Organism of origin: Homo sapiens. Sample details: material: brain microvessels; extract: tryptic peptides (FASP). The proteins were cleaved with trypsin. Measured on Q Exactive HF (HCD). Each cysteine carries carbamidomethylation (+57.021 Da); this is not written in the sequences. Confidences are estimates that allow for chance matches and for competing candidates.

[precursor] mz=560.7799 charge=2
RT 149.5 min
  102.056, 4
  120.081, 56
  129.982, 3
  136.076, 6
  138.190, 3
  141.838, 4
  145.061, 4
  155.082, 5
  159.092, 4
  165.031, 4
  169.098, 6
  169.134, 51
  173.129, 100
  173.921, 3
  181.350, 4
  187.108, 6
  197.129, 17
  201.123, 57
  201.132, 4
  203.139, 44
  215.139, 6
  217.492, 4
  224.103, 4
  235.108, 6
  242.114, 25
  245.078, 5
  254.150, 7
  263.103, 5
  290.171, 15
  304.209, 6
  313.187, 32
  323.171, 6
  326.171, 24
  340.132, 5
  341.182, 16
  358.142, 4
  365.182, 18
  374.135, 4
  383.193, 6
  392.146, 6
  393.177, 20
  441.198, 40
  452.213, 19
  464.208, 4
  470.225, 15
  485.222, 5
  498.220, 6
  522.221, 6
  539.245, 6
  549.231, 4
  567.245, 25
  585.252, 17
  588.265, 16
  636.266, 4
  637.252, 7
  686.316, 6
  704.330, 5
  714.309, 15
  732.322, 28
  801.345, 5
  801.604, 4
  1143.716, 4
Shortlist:
1) SGPVEDFVSLA (0.99)
Monoisotopic mass: 1119.5448 Da
Mass error: +0.4 ppm
Intensity explained: 51%
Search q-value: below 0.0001
Source protein: Basement membrane-specific heparan sulfate proteoglycan core protein (HSPG2, P98160)
Organism: Homo sapiens
Neutral mass: 1119.545 Da
Cleavage: one end was not made by the enzyme
Order not shown by the fragments: S1-G2, L10-A11
Annotation: 120.081: immonium F; 203.139: y2; 441.198: int PVED; 313.187: a4; 732.322: b7; 567.245: b6-18; 242.114: b3; 326.171: int PVE; 452.213: b5-18; 585.252: b6; 341.182: b4; 588.265: int PVEDF; 714.309: b7-18; 290.171: y3; 470.225: b5; 254.150: int GPV; 323.171: b4-18; 383.193: int GPVE; 392.146: int EDF; 704.330: a7; 102.056: immonium E; 224.103: b3-18; 374.135: int EDF-18; 145.061: b2